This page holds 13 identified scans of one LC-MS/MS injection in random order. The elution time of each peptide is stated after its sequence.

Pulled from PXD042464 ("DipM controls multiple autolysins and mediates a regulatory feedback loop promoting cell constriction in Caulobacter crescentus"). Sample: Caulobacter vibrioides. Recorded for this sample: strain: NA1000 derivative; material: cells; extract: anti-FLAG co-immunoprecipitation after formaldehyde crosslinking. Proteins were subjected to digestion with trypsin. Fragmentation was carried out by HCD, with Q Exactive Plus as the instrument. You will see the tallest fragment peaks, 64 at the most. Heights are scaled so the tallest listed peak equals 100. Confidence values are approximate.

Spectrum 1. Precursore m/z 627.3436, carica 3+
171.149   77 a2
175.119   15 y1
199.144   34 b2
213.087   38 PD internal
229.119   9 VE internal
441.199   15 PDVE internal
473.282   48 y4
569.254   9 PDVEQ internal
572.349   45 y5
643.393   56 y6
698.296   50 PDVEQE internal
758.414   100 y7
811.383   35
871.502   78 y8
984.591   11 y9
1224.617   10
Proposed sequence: VVPDVEQEIIDAVNALR [0.99]
RT (min): 87.2

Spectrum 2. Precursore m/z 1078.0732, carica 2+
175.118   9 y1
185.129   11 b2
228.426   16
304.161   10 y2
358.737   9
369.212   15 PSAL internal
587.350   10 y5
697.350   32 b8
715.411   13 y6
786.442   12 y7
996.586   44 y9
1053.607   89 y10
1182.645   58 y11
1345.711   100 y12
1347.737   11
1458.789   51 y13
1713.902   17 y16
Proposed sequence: IAAEGPSALYEGPIAQAIVER [0.99]
RT (min): 59.4

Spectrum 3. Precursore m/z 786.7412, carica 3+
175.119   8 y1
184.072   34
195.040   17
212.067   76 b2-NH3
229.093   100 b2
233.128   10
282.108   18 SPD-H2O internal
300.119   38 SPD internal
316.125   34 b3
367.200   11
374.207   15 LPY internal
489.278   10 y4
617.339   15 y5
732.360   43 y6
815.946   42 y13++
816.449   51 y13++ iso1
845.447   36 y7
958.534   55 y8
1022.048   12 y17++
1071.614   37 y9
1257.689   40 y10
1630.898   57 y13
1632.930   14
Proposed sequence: NNSPDSLPYLWLLLDQDAKR [0.99]
RT (min): 73.7

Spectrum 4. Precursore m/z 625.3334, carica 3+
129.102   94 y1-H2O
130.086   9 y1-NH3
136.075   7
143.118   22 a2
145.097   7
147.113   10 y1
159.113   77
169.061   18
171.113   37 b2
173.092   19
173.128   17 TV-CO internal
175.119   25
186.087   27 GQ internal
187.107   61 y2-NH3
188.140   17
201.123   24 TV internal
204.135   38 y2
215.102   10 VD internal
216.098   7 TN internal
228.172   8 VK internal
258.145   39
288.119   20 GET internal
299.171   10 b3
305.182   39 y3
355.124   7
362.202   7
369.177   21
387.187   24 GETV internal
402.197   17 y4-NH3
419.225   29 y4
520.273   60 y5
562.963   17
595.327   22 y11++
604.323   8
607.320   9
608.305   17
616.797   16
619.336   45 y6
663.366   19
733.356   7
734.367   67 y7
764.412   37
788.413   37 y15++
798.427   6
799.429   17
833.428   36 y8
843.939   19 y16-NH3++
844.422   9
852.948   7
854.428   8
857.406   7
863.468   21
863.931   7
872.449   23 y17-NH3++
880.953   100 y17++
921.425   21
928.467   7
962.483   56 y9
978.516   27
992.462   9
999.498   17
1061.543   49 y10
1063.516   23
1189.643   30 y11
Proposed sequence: IGQGETVKVEVDVTNTGK [0.99]
RT (min): 27.1

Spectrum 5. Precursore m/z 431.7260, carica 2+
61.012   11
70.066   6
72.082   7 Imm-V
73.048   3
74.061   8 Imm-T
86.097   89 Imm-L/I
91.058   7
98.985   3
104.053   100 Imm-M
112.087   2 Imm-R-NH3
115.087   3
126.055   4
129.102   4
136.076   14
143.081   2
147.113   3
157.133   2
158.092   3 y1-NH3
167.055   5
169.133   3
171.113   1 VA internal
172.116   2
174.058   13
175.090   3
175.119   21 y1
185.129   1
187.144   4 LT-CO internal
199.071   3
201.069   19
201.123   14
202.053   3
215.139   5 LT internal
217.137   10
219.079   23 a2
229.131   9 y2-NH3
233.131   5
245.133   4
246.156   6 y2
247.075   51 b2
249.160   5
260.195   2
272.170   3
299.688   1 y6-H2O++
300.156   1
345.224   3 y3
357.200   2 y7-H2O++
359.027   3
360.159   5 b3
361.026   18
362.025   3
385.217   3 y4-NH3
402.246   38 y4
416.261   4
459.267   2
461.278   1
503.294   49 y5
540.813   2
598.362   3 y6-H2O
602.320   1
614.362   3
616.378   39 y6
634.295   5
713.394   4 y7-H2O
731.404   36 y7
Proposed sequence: MDLTGVAR [0.99]
RT (min): 25.1

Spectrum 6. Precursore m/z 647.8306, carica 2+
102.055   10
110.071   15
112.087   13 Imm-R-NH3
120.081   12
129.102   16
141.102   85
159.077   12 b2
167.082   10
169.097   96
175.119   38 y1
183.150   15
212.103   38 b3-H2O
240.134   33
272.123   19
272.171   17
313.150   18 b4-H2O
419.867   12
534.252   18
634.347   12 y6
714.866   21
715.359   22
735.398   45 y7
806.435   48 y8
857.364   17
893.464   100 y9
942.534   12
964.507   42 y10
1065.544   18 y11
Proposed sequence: ASATASATASTSIR [0.90]
RT (min): 14.4

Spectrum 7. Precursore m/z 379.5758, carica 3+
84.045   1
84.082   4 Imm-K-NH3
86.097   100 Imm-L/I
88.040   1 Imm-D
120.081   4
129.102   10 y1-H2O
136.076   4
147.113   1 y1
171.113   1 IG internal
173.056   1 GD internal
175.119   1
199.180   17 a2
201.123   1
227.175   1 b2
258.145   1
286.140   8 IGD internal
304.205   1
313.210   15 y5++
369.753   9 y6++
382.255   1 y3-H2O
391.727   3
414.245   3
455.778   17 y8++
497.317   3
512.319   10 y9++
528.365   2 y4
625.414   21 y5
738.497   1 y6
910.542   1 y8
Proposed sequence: LIGDLPKRPK [0.99]
RT (min): 17.0

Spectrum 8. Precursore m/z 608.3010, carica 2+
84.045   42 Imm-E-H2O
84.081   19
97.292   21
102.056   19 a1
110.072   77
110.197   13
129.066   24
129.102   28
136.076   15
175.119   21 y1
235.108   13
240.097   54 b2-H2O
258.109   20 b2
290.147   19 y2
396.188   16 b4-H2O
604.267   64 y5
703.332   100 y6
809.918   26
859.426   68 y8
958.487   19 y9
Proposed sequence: EQVGVVAQDDR [0.99]
RT (min): 15.7

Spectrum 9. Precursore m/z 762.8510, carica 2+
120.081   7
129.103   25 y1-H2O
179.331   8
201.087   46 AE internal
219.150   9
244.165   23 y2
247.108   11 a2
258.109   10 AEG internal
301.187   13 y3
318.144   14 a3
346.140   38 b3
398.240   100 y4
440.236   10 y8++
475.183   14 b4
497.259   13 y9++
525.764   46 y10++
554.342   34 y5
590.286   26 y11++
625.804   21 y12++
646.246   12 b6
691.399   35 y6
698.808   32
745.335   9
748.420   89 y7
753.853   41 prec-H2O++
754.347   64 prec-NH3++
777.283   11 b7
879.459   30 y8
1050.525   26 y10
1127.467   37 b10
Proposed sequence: (pyro)-QYAEGNMGHRPGPK [0.99]
RT (min): 13.9

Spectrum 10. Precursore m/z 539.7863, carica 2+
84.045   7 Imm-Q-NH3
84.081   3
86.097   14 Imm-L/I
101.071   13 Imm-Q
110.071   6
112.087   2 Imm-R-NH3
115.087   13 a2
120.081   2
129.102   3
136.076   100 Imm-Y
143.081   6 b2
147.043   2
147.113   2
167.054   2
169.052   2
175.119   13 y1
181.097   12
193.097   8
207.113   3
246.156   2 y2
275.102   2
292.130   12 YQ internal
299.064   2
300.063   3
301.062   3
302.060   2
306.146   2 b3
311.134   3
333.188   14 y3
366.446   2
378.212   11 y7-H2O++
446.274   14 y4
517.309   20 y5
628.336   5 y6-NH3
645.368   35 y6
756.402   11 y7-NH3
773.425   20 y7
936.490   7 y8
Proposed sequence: AAYQQALSAR [0.99]
RT (min): 18.6

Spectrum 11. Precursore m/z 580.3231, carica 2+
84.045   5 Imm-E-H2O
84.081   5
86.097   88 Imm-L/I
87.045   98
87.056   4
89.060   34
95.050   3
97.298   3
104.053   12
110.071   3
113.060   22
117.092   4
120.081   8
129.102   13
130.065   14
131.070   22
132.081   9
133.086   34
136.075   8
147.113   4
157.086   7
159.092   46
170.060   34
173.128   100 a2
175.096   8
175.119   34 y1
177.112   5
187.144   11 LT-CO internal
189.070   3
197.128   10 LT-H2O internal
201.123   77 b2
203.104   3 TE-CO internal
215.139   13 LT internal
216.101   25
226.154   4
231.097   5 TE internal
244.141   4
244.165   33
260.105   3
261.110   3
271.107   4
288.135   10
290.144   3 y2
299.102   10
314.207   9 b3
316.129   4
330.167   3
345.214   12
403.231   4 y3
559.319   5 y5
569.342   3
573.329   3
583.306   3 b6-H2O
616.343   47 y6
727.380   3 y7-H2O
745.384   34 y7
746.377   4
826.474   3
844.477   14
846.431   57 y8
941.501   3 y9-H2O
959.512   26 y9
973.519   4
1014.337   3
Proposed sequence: SLLTEGGVLDR [0.90]
RT (min): 38.8

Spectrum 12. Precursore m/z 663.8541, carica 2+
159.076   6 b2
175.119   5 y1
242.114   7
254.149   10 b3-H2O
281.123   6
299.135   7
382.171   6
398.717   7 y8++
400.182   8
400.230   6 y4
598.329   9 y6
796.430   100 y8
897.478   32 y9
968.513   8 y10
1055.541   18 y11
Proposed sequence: GTISATPTPTPGAR [0.99]
RT (min): 18.9

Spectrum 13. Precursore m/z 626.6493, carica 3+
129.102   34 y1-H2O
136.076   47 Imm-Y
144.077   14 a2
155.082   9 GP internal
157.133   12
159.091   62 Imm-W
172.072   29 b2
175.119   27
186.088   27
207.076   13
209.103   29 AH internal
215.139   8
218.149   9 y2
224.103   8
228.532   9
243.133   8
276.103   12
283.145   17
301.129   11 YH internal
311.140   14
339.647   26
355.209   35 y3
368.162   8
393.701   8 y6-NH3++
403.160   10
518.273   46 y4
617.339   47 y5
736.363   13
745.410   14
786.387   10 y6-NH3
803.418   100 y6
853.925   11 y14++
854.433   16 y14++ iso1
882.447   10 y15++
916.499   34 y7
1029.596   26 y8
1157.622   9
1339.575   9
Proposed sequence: NGPDEAHQLLWVYHAK [0.99]
RT (min): 37.1